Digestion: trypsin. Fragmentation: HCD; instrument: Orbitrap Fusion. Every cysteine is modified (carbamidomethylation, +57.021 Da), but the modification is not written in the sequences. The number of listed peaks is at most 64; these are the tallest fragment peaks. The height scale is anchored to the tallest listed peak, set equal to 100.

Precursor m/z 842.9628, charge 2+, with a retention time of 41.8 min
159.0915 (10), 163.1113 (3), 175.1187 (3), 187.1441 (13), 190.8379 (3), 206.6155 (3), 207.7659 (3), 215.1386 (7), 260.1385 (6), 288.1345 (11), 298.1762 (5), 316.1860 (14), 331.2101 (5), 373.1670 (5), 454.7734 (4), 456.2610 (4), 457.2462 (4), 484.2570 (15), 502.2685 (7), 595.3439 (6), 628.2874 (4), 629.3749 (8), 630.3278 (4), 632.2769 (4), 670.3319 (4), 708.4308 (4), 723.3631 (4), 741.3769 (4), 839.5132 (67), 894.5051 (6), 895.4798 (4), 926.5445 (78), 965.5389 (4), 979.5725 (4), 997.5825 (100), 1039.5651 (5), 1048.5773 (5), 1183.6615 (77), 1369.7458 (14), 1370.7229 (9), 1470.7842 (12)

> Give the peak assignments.
159.0915 immonium W; 175.1187 y1; 187.1441 a2; 215.1386 b2; 260.1385 internal TW-CO; 288.1345 internal TW; 298.1762 b3-H2O; 316.1860 b3; 331.2101 y3; 373.1670 internal WW; 454.7734 y9-H2O²⁺; 484.2570 b4-H2O; 502.2685 b4; 629.3749 y6; 670.3319 b5-H2O; 741.3769 b6-H2O; 839.5132 y8; 926.5445 y9; 979.5725 y10-H2O; 997.5825 y10; 1183.6615 y11; 1369.7458 y12; 1470.7842 y13

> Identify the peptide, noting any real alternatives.
TITWWASPIAQVGVR
Estimated confidence: 99%

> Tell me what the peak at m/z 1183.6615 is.
m/z 1183.6615 is identified as y11, representing the last 11 residues (WASPIAQVGVR), charge 1+.

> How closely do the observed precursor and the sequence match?
m/z calculated: 842.9621. Resulting error: +0.8 ppm.